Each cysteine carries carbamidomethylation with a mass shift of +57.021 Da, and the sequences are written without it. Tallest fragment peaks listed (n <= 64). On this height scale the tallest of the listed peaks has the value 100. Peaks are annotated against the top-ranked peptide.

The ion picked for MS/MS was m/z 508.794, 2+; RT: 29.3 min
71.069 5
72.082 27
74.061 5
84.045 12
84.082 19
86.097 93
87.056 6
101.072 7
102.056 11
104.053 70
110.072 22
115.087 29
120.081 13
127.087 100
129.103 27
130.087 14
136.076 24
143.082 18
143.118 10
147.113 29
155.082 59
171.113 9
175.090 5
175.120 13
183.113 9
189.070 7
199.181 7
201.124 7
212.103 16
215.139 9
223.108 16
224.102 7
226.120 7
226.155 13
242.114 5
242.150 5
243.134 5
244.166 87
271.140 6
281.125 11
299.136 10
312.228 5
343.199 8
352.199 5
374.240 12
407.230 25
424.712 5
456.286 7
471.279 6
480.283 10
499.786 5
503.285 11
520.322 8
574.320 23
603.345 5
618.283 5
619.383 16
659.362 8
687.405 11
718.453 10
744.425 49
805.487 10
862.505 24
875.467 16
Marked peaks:
147.113 → y1
244.166 → y2
407.230 → y3
619.383 → y5
718.453 → y6
805.487 → y7
862.505 → y8
480.283 → y9++
155.082 → b2
212.103 → b3
299.136 → b4
129.103 → y1-H2O
130.087 → y1-NH3
226.155 → y2-H2O
503.285 → y4-NH3
471.279 → y9-H2O++
281.125 → b4-H2O
127.087 → a2
271.140 → a4
499.786 → p-H2O++
224.102 → internal-PGS-H2O
242.114 → internal-PGS
312.228 → internal-VVL
343.199 → internal-GSVV
72.082 → immonium V
84.082 → immonium K-NH3
86.097 → immonium L/I
136.076 → immonium Y
Best hit: GPGSVVLYPK
ID confidence: 99%
Other contenders: none in contention
Molecular formula: C48H77N11O13; Calculated mass: 1015.5702 Da; Intensity explained: 59%; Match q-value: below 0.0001; Precursor neutral mass: 1015.573 Da; Stretches of unproven order: V6-L7
Probably mixed in: AAMGLAEGGLK (2+, m/z 509.28): b2 143.082, y4 374.240, y6 574.320, y7 687.405, y8 744.425, y9 875.467

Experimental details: The peptides come from proteins digested with trypsin. Tandem mass spectra were obtained by HCD.